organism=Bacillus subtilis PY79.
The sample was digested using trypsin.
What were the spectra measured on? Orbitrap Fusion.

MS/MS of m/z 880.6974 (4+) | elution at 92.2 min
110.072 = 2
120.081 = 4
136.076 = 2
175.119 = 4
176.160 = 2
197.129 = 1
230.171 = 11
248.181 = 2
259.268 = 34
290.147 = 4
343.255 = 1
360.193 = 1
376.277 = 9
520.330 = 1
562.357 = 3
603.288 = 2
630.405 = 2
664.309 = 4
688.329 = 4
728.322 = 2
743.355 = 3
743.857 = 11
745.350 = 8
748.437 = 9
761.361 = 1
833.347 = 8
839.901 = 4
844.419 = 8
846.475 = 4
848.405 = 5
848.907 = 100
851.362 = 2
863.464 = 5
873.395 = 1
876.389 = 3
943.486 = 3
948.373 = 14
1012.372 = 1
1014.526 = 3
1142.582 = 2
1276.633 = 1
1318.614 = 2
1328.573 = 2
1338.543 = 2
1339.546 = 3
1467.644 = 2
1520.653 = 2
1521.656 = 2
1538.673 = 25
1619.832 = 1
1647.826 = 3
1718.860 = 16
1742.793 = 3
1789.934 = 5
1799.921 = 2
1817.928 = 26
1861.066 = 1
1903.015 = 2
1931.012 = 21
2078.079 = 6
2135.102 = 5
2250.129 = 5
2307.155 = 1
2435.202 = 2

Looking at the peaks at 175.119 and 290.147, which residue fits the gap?
With a residue mass of 115.027, aspartate (D) matches the gap of 115.028.

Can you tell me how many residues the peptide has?
Length: 32 residues.

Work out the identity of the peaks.
- 120.08: immonium F
- 175.12: y1
- 230.17: tag ion
- 290.15: y2
- 343.26: b1
- 630.41: b4
- 688.33: y6
- 728.32: y7-NH3
- 745.35: y7
- 844.42: y8
- 846.48: b6
- 943.49: y9
- 1014.53: y10
- 1142.58: y12
- 1276.63: b9
- 1619.83: a12
- 1647.83: b12
- 1718.86: b13
- 1789.93: a14
- 1799.92: b14-H2O
- 1817.93: b14
- 1903.02: a15
- 1931.01: b15
- 2078.08: b16
- 2135.10: b17
- 2250.13: b18
- 2307.16: b19
- 2435.20: b21

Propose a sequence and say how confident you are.
[TMT6plex]-LSSITDWEDRNTAVLFGDGAGAAVVGPVSDDR [99%]

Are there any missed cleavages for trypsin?
1, located after R10.